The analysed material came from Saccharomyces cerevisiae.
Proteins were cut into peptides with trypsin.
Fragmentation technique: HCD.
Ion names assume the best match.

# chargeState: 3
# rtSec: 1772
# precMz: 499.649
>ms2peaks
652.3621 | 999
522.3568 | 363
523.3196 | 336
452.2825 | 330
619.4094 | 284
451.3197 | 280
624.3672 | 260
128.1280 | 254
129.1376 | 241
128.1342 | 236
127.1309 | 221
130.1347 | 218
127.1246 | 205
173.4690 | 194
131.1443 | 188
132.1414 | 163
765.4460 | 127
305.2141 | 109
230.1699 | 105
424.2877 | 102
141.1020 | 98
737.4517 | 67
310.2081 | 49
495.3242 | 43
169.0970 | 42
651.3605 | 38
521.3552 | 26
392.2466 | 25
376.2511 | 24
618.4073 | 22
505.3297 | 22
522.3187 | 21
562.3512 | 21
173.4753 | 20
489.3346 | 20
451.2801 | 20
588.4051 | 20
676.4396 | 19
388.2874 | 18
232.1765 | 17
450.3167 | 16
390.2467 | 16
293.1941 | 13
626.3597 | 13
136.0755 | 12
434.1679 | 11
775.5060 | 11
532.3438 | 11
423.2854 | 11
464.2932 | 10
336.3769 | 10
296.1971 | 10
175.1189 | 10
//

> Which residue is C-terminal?
It is lysine (K).

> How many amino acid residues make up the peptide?
It contains 8 residues.

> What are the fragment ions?
451.3197 [y1 +K[+304.2054]] | 522.3568 [y2 +A] | 619.4094 [y3 +P] | 310.2081 [y3^2+] | 452.2825 [b1 +[+304.2054]-F] | 523.3196 [b2 +A] | 652.3621 [b3 +E] | 765.4460 [b4 +I] | 505.3297 [y2-17] | 424.2877 [a1] | 495.3242 [a2] | 624.3672 [a3] | 737.4517 [a4] | 141.1020 [int(PA-28)] | 169.0970 [int(PA)] | 305.2141 [intact tag]

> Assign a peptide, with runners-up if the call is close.
[+304.2054]-FAEIIPAK[+304.2054] [0.99]

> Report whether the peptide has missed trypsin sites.
The peptide contains none.